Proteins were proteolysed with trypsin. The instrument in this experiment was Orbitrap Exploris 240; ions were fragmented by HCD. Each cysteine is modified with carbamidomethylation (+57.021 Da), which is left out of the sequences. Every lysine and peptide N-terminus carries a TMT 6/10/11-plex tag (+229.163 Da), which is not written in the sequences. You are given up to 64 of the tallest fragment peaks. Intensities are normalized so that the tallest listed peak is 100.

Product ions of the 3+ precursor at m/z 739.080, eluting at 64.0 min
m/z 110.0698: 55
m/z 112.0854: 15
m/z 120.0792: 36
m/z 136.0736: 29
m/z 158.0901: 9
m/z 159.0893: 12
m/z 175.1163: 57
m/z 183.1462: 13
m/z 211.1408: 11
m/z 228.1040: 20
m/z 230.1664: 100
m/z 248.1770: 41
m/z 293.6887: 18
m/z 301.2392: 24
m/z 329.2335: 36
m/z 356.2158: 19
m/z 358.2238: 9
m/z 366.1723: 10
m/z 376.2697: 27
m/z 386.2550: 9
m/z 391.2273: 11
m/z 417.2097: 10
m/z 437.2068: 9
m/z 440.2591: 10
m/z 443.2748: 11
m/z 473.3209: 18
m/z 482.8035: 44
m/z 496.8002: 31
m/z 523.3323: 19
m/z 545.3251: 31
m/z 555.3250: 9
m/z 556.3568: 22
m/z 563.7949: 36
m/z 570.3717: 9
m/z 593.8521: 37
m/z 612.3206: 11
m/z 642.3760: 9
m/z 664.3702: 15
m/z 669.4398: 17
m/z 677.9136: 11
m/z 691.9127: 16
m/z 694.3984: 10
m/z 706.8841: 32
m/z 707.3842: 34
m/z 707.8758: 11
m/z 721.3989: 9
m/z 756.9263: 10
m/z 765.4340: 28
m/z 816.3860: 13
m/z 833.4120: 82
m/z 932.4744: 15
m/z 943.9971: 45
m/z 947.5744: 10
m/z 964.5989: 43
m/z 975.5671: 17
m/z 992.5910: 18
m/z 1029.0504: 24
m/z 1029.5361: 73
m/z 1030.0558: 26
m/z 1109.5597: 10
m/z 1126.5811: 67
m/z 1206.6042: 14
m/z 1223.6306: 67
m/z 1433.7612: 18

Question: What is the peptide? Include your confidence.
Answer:
- VPERAPLPPPVPSQFQAR, probability 0.99

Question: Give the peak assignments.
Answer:
112.0854  imm R-NH3
120.0792  imm F
158.0901  y(1)-NH3+
175.1163  y(1)+
183.1462  int(PL-CO)
211.1408  int(PL)
230.1664  whole tag
301.2392  a(1)+
329.2335  b(1)+
356.2158  b(4)++
391.2273  int(PPPV)
417.2097  y(7)++
440.2591  b(6)++
496.8002  b(7)++
545.3251  b(8)++
555.3250  b(3)+
563.7949  y(10)++
593.8521  b(9)++
612.3206  y(11)++
642.3760  b(10)++
664.3702  int(PERAPL)
691.9127  b(11)++
694.3984  b(4)-NH3+
765.4340  b(5)-NH3+
816.3860  y(7)-NH3+
833.4120  y(7)+
932.4744  y(8)+
943.9971  y(17)++
964.5989  a(7)+
975.5671  b(7)-NH3+
992.5910  b(7)+
1029.5361  y(9)+
1109.5597  y(10)-NH3+
1126.5811  y(10)+
1206.6042  y(11)-NH3+
1223.6306  y(11)+
1433.7612  y(13)+

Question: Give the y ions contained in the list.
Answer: y1, y7, y8, y9, y10, y11, y13 and y17.

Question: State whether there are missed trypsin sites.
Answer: Yes; the enzyme missed 1, after R4.